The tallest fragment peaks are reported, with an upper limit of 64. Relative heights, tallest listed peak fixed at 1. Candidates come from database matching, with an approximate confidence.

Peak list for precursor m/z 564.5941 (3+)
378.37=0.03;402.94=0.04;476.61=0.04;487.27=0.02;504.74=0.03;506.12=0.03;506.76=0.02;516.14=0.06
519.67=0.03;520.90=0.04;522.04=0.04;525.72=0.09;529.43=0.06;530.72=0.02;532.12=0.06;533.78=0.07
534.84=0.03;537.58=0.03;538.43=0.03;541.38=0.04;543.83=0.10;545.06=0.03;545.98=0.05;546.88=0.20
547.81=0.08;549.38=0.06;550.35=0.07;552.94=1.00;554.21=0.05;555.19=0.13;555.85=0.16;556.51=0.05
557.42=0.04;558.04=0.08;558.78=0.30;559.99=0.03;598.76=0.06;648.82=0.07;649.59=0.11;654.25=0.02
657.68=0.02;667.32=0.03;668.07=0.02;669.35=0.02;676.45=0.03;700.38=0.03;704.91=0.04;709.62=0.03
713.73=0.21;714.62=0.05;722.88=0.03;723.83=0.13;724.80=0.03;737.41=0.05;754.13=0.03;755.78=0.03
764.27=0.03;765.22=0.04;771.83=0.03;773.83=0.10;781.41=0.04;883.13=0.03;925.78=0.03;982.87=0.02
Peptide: EHETTSHFDGKFEK
Assignment confidence: 99%
Chemical formula: C74H106N20O26
Theoretical neutral mass: 1690.7587 Da
Precursor error: +1.0 ppm
Explained intensity: 13%
Neutral mass: 1690.760 Da
Stretches of unproven order: E1-H2, E3-E13
Assignments:
* 558.78 = p-H2O³⁺
* 713.73 = y12²⁺
* 773.83 = b13²⁺

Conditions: Sample organism: Selaginella moellendorffii. Recorded for this sample: run type: fraction series; material: green tissue; extract: native protein extract, size exclusion chromatography; fraction: SEC fraction 23. The protease here was trypsin. Spectra were acquired on Orbitrap Fusion Lumos. Fragments were measured at unit resolution, so match them within 0.5 m/z.